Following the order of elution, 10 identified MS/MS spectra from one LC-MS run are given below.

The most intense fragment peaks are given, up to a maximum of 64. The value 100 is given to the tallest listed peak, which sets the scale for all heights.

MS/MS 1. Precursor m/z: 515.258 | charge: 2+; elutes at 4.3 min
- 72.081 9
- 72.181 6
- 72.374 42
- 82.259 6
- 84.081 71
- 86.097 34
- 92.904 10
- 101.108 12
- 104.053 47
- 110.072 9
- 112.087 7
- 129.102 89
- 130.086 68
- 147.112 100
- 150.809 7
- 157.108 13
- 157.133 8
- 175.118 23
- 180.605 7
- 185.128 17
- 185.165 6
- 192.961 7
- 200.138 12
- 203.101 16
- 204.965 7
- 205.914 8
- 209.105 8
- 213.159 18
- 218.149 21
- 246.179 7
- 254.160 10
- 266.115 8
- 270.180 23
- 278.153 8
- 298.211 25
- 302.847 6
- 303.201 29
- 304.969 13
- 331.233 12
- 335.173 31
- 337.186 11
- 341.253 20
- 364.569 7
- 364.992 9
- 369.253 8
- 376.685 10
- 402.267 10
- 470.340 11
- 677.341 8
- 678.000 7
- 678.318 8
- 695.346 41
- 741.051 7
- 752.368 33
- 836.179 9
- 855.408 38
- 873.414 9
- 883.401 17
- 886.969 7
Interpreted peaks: y1 +K at 147.112, y2 +M at 278.153, y3 +G at 335.173, y9 at 873.414, b2 +RP at 254.160, b7 at 695.346, b8 +G at 752.368, b8(2+) at 376.685, b9 +M at 883.401, y1-H2O at 129.102, y1-NH3 at 130.086, y9-H2O at 855.408, b7-H2O at 677.341, b7-NH3 at 678.318, immonium K-NH3 at 84.081, immonium K at 101.108, immonium M at 104.053, immonium R-NH3 at 112.087
ID: RPAPTGDGMK
Confidence: 0.99
Alternative assignments: none in contention
Chemical formula: C42H72N14O14S
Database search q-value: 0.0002

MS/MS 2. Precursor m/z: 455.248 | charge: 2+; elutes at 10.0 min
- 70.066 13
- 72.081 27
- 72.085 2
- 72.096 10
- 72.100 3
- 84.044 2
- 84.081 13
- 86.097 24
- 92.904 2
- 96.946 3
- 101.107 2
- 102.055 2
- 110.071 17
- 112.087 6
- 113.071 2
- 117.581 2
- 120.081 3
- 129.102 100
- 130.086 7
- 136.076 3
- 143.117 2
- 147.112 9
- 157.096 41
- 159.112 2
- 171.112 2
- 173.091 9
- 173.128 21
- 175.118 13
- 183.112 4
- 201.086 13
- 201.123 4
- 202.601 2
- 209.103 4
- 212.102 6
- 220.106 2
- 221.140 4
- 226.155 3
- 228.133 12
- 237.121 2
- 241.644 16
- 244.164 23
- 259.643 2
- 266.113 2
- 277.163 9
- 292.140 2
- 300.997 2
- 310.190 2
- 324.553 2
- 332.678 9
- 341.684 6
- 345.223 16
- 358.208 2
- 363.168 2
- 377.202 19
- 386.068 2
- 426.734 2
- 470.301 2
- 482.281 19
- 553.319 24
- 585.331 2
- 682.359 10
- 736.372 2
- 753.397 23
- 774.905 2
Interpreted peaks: y1 +R at 175.118, y3 +GL at 345.223, y4 +H at 482.281, y4(2+) at 241.644, y5 +A at 553.319, y5(2+) at 277.163, y6 +E at 682.359, y6(2+) at 341.684, y7 +A at 753.397, y7(2+) at 377.202, y8(2+) +V at 426.734, b2 +GV at 157.096, b3 +A at 228.133, y6-H2O(2+) at 332.678, y7-NH3 at 736.372, a2 at 129.102, int. VA-CO at 143.117, int. VA at 171.112, int. AE-CO at 173.091, int. AE at 201.086, int. AH at 209.103, immonium V at 72.081, immonium E-H2O at 84.044, immonium L/I at 86.097, immonium E at 102.055, immonium H at 110.071, immonium R-NH3 at 112.087
ID: GVAEAHGLR
Confidence: 0.99
Alternative assignments: none in contention
Chemical formula: C38H64N14O12
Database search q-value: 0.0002

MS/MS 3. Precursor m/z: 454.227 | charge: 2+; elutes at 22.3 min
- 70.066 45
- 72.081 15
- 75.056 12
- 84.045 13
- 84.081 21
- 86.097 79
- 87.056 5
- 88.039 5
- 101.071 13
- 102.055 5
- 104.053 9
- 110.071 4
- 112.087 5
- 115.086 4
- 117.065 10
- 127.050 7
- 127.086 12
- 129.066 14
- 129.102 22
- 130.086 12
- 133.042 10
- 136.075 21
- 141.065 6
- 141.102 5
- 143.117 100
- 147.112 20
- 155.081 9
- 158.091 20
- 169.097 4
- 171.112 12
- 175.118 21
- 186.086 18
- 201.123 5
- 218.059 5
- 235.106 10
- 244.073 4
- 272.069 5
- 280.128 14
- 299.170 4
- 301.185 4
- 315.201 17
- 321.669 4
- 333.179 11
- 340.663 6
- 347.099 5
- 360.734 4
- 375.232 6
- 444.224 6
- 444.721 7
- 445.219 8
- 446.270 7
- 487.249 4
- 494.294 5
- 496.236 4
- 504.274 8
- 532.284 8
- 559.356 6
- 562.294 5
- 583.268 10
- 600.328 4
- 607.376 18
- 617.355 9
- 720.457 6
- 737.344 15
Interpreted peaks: y1 +K at 147.112, y3 +AD at 333.179, y4 +Y at 496.236, y5 +S at 583.268, y6(2+) +P at 340.663, y7 +G at 737.344, b2 +GI at 171.112, y1-H2O at 129.102, y1-NH3 at 130.086, a2 at 143.117, prec-H2O(2+) at 445.219, int. GP-CO at 127.086, int. GP at 155.081, int. YA at 235.106, immonium P at 70.066, immonium K-NH3 at 84.081, immonium L/I at 86.097, immonium D at 88.039, immonium Y at 136.075
ID: GIGPSYADK
Confidence: 0.99
Alternative assignments: none in contention
Chemical formula: C40H62N10O14
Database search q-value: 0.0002

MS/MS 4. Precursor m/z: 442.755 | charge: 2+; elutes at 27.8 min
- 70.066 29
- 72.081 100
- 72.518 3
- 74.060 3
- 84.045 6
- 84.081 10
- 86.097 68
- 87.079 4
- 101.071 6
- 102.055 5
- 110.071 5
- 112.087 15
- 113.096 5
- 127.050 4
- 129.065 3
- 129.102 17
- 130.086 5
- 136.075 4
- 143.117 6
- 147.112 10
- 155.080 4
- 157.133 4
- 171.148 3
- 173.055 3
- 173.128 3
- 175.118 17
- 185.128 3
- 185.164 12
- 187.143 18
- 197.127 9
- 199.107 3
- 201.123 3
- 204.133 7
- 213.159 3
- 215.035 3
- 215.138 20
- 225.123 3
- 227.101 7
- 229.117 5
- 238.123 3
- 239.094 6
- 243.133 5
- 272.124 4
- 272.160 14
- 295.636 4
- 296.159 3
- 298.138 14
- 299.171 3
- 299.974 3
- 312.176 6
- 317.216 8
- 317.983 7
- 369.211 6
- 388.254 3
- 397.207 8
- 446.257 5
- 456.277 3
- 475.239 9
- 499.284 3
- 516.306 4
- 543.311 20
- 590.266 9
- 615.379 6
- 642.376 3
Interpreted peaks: y1 +K at 147.112, y3 +AV at 317.216, y4 +E at 446.257, y5 +P at 543.311, y5(2+) at 272.160, y6 +V at 642.376, b2 +EI at 243.133, y1-H2O at 129.102, y1-NH3 at 130.086, b2-H2O at 225.123, a1 at 102.055, a2 at 215.138, int. IV-CO at 185.164, int. VP at 197.127, int. PE-CO at 199.107, int. IV at 213.159, int. PE at 227.101, int. PEA at 298.138, int. VPEA at 397.207, immonium P at 70.066, immonium V at 72.081, immonium E-H2O at 84.045, immonium K-NH3 at 84.081, immonium L/I at 86.097
ID: EIVPEAVK
Confidence: 0.98
Alternative assignments: none in contention
Chemical formula: C40H69N9O13
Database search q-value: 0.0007

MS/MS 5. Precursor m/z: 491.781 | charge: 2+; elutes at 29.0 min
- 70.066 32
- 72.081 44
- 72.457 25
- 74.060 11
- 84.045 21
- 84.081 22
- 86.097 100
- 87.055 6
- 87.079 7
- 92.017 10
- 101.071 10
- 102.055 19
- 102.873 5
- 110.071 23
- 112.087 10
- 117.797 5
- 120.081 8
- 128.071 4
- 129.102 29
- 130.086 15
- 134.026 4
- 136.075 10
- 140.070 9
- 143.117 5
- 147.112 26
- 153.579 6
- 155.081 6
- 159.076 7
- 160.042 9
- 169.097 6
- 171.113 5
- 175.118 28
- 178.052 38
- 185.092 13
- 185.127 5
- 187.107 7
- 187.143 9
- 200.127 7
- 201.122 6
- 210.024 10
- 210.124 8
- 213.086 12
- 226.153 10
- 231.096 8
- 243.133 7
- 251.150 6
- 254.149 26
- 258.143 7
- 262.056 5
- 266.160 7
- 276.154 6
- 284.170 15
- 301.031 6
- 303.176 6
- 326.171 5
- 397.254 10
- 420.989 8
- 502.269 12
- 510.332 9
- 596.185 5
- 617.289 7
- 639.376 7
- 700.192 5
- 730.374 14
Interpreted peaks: y1 +K at 147.112, y2 +H at 284.170, y3 +L at 397.254, y4 +I at 510.332, y5 +E at 639.376, b2 +ET at 231.096, y1-H2O at 129.102, y1-NH3 at 130.086, y2-H2O at 266.160, b2-H2O at 213.086, b3-H2O at 326.171, a1 at 102.055, immonium T at 74.060, immonium E-H2O at 84.045, immonium K-NH3 at 84.081, immonium L/I at 86.097, immonium H at 110.071
ID: ETLEILHK
Confidence: 0.99
Alternative assignments: none in contention
Chemical formula: C44H75N11O14
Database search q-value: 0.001

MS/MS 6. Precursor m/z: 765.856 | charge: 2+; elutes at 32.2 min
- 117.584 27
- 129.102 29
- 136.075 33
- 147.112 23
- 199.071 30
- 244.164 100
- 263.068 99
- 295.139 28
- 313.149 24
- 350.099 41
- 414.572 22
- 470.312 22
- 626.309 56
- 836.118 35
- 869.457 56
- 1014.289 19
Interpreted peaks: y1 +K at 147.112, y2 +P at 244.164, b2 +M[Oxidation]D at 263.068, b3 +S at 350.099, y1-H2O at 129.102, y13-NH3(2+) at 626.309, b2-CH4SO at 199.071, int. PSQ-H2O at 295.139, int. PSQ at 313.149
ID: M[Oxidation]DSPSQPAASAIDPK
Confidence: 0.90
Alternative assignments: none in contention
Chemical formula: C63H103N17O25S
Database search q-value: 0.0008

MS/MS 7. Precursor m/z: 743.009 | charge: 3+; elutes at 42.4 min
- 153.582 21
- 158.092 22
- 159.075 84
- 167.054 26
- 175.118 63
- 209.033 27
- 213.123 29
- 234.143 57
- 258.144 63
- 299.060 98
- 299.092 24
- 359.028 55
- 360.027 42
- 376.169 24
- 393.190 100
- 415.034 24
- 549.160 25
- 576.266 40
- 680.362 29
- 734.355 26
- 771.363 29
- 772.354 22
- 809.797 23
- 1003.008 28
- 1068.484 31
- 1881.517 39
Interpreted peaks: y2 +SK at 234.143, y6 at 680.362, y10 at 1068.484, b2 +SA at 159.075, b3 +V at 258.144, b8 at 771.363
ID: SAVANAEQKEMGDSESM[Oxidation]VISK
Confidence: 0.90
Alternative assignments: none in contention
Chemical formula: C89H151N25O37S2
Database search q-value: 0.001

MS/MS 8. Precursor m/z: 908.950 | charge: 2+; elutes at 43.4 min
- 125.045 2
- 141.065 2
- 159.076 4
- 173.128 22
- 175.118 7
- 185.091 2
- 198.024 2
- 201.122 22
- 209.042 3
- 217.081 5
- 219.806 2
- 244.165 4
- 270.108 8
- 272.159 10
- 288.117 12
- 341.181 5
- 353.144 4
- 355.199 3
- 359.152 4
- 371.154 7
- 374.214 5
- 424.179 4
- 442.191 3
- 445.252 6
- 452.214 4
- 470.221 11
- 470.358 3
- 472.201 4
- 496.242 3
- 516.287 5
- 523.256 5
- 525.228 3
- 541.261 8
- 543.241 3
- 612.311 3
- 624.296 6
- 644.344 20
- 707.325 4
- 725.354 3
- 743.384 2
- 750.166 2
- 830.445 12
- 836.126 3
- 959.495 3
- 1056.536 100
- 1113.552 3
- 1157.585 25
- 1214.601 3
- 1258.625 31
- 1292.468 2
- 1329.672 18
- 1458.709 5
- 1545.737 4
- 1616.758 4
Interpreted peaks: y1 +R at 175.118, y3 +AQ at 374.214, y4 +A at 445.252, y5 +A at 516.287, y7 +GA at 644.344, y9 +SV at 830.445, y10 +E at 959.495, y11 +P at 1056.536, y12 +T at 1157.585, y13 +T at 1258.625, y14 +A at 1329.672, y15 +E at 1458.709, y16 +S at 1545.737, b2 +TV at 201.122, b3 +A at 272.159, b4-H2O at 341.181, b5-H2O at 470.221, b6-H2O at 541.261, a2 at 173.128, a3 at 244.165, int. AS-H2O at 141.065, int. AS at 159.076, int. SE at 217.081, int. ASE-H2O at 270.108, int. ASE at 288.117, int. ASEA at 359.152
ID: TVASEATTPESVGAAAAQR
Confidence: 0.99
Alternative assignments: none in contention
Chemical formula: C74H125N23O30
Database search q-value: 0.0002

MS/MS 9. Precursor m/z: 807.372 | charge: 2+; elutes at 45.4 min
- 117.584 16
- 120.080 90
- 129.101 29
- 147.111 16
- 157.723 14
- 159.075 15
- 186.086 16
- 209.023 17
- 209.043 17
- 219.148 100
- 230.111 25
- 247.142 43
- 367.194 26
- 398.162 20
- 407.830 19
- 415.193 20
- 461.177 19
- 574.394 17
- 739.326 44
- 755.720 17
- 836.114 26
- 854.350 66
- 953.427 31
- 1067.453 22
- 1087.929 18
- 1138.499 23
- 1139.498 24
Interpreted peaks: y1 +K at 147.111, y3 +GY at 367.194, y7 at 739.326, y8 +D at 854.350, y9 +V at 953.427, y10 +N at 1067.453, y11 +A at 1138.499, b2 +FV at 247.142, y1-H2O at 129.101, a2 at 219.148, int. TG at 159.075, int. AN at 186.086, int. TGA at 230.111, immonium F at 120.080, y11 iso1 at 1139.498
ID: FVTGAANVDGAEDGYK
Confidence: 0.99
Alternative assignments: none in contention
Chemical formula: C70H104N18O26
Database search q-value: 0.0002

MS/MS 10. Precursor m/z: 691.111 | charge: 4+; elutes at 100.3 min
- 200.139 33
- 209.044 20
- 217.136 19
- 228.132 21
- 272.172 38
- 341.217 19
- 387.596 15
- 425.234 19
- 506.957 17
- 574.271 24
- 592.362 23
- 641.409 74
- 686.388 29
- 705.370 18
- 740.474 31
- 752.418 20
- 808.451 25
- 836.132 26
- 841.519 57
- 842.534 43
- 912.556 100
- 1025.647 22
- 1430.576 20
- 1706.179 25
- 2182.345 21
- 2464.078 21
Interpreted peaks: y2 +PR at 272.172, y6 at 641.409, y7 +V at 740.474, y8 +T at 841.519, y9 +A at 912.556, y10 +L at 1025.647, y12(2+) +GT at 592.362, y14(2+) +GM at 686.388, y16(2+) +LM at 808.451, b2 +QV at 228.132, b3 +I at 341.217, b4-NH3 at 425.234, a2 at 200.139
ID: QVITFDGDGNVLMGMGTLATVGALKPR
Confidence: 0.90
Alternative assignments: none in contention
Chemical formula: C120H201N33O37S2
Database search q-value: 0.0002

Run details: Biological source: Nitrospira moscoviensis. Conditions of this sample: run type: fraction series; strain: M-1; genome: NZ_CP011801.1; material: cells; medium: NOB mineral salts medium with nitrite; setting: membrane bioreactor, steady state; extract: soluble protein fraction, high pH reversed-phase fractionated; fraction: high pH fraction 2. Proteins were cut into peptides with trypsin. Recorded on Q Exactive.